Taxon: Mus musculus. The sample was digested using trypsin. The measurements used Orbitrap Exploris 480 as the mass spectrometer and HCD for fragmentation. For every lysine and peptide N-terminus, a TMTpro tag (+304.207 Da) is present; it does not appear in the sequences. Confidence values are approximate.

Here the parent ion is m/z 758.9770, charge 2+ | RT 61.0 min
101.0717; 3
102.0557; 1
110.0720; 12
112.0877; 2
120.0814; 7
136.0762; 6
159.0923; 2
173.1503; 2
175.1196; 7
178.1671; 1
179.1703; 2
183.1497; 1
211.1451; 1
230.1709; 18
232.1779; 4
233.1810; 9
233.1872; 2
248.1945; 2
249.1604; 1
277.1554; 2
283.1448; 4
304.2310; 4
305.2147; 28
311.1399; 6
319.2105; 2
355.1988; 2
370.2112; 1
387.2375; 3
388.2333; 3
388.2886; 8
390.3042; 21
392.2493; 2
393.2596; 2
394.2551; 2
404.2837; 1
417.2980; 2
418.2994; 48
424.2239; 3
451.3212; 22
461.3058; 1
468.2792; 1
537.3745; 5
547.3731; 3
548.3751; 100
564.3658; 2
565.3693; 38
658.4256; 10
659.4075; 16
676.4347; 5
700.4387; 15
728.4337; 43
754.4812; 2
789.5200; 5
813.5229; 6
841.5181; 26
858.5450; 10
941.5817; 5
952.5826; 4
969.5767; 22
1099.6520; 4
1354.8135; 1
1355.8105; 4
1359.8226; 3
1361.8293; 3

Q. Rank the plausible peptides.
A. LFYLQPK
Posterior probability: 99%

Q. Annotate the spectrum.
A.
  451.3212 y1
  548.3751 y2
  676.4347 y3
  789.5200 y4
  952.5826 y5
  1099.6520 y6
  418.2994 b1
  565.3693 b2
  728.4337 b3
  841.5181 b4
  969.5767 b5
  658.4256 y3-H2O
  659.4075 y3-NH3
  468.2792 y5-NH3++
  390.3042 a1
  537.3745 a2
  700.4387 a3
  813.5229 a4
  941.5817 a5
  249.1604 internal YL-CO
  277.1554 internal YL
  283.1448 internal FY-CO
  311.1399 internal FY
  424.2239 internal FYL
  101.0717 Imm-Q
  120.0814 Imm-F
  136.0762 Imm-Y
  305.2147 cleaved tag

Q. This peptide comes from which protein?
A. Lysosomal cobalamin transporter ABCD4 (Abcd4, O89016), residues 537 to 543.

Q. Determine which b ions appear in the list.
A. b1, b2, b3, b4 and b5.

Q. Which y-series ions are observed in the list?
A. y1, y2, y3, y4, y5 and y6.

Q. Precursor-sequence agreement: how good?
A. Taking 758.9728 as the calculated m/z, the error equals +5.5 ppm.